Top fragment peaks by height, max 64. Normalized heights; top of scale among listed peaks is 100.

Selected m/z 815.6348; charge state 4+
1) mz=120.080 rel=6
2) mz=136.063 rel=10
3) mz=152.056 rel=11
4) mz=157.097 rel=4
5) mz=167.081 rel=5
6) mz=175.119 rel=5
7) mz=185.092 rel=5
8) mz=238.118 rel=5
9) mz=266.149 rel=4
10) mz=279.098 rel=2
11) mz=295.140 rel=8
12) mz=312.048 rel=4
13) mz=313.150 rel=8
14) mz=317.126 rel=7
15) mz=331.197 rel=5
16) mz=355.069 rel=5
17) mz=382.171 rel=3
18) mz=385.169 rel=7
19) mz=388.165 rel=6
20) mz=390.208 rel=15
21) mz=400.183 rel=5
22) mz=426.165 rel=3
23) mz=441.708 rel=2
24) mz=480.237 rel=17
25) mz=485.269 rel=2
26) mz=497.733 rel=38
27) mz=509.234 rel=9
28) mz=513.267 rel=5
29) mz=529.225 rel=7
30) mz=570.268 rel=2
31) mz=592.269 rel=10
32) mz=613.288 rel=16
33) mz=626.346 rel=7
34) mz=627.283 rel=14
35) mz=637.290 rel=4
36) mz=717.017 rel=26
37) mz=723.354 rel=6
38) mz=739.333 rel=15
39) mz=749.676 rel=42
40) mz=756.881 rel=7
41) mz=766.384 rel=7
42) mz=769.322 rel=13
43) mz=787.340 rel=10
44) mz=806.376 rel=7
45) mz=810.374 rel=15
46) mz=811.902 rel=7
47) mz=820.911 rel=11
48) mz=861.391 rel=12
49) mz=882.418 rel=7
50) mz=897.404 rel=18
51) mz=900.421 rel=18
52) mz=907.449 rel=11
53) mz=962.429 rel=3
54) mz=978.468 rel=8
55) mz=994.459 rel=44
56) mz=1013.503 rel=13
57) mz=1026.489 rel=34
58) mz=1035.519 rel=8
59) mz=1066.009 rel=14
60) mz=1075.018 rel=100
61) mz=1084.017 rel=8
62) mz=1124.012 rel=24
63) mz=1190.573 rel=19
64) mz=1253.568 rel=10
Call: MGQAPSQSLLPPAQDQPRS(ph)PVPSAFSDQSR
Match probability: 0.99
PTMs: phosphorylation on S19 | Calculated mass: 3258.5129 Da | Precursor mass error: -0.9 ppm | Share of listed intensity explained: 54% | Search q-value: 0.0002 | Source protein: Serine/arginine repetitive matrix protein 2 (SRRM2, Q9UQ35) | Location: 2431-2460
Ions assigned: 175.119 [y_1], 390.208 [y_3], 592.269 [y_5], 739.333 [y_6], 810.374 [y_7], 897.404 [y_8], 994.459 [y_9], 497.733 [y_9^2+], 1190.573 [y_11], 1124.012 [y_20^2+], 749.676 [y_20^3+], 317.126 [b_3], 388.165 [b_4], 787.340 [b_8], 900.421 [b_9], 1013.503 [b_10], 756.881 [y_14-98^2+], 820.911 [y_15-98^2+], 861.391 [y_15-17^2+], 769.322 [b_8-18], 882.418 [b_9-18], 157.097 [int. PS-28], 167.081 [int. PS-18], 185.092 [int. PS], 266.149 [int. PPA], 295.140 [int. PSQ-18], 313.150 [int. PSQ], 400.183 [int. PSQS], 509.234 [int. PPAQD], 513.267 [int. PSQSL], 626.346 [int. PSQSLL], 637.290 [int. PPAQDQ], 120.080 [imm F]

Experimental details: The sample material stems from Homo sapiens. For digestion, trypsin was used. MS used: Q Exactive Plus.